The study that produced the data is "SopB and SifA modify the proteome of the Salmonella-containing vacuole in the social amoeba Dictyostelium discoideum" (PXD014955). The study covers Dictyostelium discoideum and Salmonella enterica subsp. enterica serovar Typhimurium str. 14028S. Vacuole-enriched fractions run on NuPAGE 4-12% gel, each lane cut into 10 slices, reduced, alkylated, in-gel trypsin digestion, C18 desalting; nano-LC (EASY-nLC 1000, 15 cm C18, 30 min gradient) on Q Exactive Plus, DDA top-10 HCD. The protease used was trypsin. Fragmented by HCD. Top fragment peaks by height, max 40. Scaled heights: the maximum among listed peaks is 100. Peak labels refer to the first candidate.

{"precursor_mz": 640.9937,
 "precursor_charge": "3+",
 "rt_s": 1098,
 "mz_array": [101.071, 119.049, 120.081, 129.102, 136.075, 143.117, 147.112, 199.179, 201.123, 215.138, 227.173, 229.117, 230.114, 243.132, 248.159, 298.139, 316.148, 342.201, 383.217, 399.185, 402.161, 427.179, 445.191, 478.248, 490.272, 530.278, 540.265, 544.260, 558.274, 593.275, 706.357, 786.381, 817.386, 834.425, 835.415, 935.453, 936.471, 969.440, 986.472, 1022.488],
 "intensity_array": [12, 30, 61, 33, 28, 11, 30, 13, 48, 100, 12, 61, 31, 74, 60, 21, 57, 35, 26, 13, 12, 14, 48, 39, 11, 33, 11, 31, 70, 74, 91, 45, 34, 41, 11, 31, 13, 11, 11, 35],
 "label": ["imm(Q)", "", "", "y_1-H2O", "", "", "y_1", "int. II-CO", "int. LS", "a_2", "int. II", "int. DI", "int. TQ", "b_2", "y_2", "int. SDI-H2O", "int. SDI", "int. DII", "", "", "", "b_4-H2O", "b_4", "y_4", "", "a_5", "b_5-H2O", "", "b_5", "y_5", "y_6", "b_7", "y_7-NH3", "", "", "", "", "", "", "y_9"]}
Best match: LESDIIDLSTQLDTETK
Reliability: 99%
PTMs: none
Theoretical neutral mass: 1919.9575 Da
Share of listed intensity explained: 76%
Cleavages seen: 10 of 16
Protein match: Myosin-2 heavy chain (mhcA, P08799)
Precursor neutral mass: 1919.959 Da
Stretches of unproven order: L1-E2, S3-D4, I6-D7, S9-Q11, T14-E15